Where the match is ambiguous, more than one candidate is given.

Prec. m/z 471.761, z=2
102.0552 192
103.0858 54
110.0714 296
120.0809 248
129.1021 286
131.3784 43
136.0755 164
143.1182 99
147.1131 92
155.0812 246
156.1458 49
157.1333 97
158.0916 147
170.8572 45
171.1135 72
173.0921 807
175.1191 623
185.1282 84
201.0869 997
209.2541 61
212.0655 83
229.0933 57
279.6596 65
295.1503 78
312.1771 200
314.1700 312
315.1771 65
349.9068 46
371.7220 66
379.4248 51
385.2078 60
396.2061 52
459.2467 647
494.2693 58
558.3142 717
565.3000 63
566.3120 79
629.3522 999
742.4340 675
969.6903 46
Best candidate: AELAVFHR
Confidence in the match: very strong
Elemental formula: C43H67N13O11; Share of listed intensity explained: 83%; Bonds covered: 6 of 7; Protein's organism: Homo sapiens; Precursor neutral mass: 941.507 Da
Assigned peaks: 102.0552 = Imm-E; 110.0714 = Imm-H; 120.0809 = Imm-F; 143.1182 = internal-AV-CO; 157.1333 = internal-LA-CO; 158.0916 = y1-NH3; 171.1135 = internal-AV; 173.0921 = a2; 175.1191 = y1; 185.1282 = internal-LA; 201.0869 = b2; 279.6596 = y4^2; 295.1503 = y2-NH3; 312.1771 = y2; 314.1700 = b3; 315.1771 = y5^2; 371.7220 = y6^2; 385.2078 = b4; 459.2467 = y3; 558.3142 = y4; 629.3522 = y5; 742.4340 = y6

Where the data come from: Species sampled: Homo sapiens. Sample conditions: run type: fraction series; material: kidney cortex biopsy, pooled; fraction: gel slice 07. Proteins were cut into peptides with trypsin. The measurements were made on Q Exactive HF.